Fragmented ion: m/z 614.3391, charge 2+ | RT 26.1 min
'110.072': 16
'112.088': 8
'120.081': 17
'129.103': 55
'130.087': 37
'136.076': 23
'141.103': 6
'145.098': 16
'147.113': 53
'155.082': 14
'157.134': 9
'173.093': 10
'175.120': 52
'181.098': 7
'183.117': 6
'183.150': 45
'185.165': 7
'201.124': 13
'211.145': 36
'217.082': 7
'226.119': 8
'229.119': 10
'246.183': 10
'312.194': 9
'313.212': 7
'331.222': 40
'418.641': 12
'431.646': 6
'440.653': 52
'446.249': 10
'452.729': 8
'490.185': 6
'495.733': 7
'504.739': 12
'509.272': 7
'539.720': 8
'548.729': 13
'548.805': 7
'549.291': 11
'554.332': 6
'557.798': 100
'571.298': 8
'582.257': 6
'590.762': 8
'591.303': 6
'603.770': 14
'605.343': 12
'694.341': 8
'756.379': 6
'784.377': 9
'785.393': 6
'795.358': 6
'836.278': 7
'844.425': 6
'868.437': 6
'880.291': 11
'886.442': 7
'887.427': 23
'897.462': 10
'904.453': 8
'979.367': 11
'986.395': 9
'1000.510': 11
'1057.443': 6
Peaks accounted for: y1 = 175.120; y2 = 331.222; y3 = 446.249; y7 = 904.453; y7 2+ = 452.729; y8 2+ = 509.272; y9 2+ = 557.798; b2 = 211.145; b8 = 897.462; y2-H2O = 313.212; y6-H2O = 785.393; y7-H2O = 886.442; y7-NH3 = 887.427; y8-NH3 = 1000.510; y9-NH3 2+ = 549.291; a2 = 183.150; PIT internal = 312.194; Imm-R-NH3 = 112.088
Match: IPITELDDRR (0.99)
Modified residues: none; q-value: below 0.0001; Observed mass: 1226.664 Da

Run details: The enzyme used for digestion was trypsin. Tandem mass spectra were obtained by HCD.